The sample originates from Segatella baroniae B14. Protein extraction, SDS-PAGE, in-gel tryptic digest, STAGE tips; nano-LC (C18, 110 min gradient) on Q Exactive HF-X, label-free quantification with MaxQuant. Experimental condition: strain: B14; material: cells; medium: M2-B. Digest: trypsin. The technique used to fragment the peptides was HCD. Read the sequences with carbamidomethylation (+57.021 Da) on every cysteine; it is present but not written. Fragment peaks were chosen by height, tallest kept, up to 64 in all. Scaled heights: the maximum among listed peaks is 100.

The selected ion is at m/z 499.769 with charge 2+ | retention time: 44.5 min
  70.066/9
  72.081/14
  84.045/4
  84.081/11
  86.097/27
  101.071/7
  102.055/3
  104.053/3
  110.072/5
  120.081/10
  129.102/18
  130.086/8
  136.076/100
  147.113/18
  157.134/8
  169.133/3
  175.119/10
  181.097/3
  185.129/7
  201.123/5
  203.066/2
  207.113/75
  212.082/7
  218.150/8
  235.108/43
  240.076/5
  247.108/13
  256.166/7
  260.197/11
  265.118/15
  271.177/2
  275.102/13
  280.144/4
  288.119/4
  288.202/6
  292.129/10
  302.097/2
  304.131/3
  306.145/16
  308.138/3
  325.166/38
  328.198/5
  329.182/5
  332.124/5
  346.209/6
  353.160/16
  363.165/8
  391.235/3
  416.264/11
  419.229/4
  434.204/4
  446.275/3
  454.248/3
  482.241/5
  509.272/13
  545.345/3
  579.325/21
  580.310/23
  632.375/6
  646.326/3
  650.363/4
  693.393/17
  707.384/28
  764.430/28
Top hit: AYALAYQAK
Match confidence: confident, 99%
Next best: n/a
Modified residues: none; Explained intensity: 62%; Cleavages seen: 7 of 8; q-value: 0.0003; Source protein: Fe-S metabolism associated domain subfamily (sufE, D8DY26); Protein's organism: Segatella baroniae; Precursor neutral mass: 997.523 Da; Residues the ladder does not order: A1-Y2
Peak assignments:
  70.066/9 (?)
  72.081/14 (?)
  84.045/4 (immonium Q-NH3)
  84.081/11 (immonium K-NH3)
  86.097/27 (immonium L/I)
  101.071/7 (immonium Q)
  102.055/3 (?)
  104.053/3 (?)
  110.072/5 (?)
  120.081/10 (?)
  129.102/18 (y1-H2O+)
  130.086/8 (y1-NH3+)
  136.076/100 (immonium Y)
  147.113/18 (y1+)
  157.134/8 (int(AL-CO))
  169.133/3 (?)
  175.119/10 (?)
  181.097/3 (?)
  185.129/7 (int(AL))
  201.123/5 (y2-NH3+)
  203.066/2 (?)
  207.113/75 (a2+)
  212.082/7 (?)
  218.150/8 (y2+)
  235.108/43 (b2+)
  240.076/5 (?)
  247.108/13 (?)
  256.166/7 (int(ALA))
  260.197/11 (?)
  265.118/15 (?)
  271.177/2 (?)
  275.102/13 (?)
  280.144/4 (?)
  288.119/4 (?)
  288.202/6 (?)
  292.129/10 (int(YQ))
  302.097/2 (?)
  304.131/3 (?)
  306.145/16 (b3+)
  308.138/3 (?)
  325.166/38 (?)
  328.198/5 (y3-H2O+)
  329.182/5 (y3-NH3+)
  332.124/5 (?)
  346.209/6 (y3+)
  353.160/16 (?)
  363.165/8 (int(AYQ))
  391.235/3 (a4+)
  416.264/11 (?)
  419.229/4 (b4+)
  434.204/4 (int(AYQA))
  446.275/3 (?)
  454.248/3 (?)
  482.241/5 (?)
  509.272/13 (y4+)
  545.345/3 (?)
  579.325/21 (?)
  580.310/23 (y5+)
  632.375/6 (?)
  646.326/3 (?)
  650.363/4 (?)
  693.393/17 (y6+)
  707.384/28 (?)
  764.430/28 (y7+)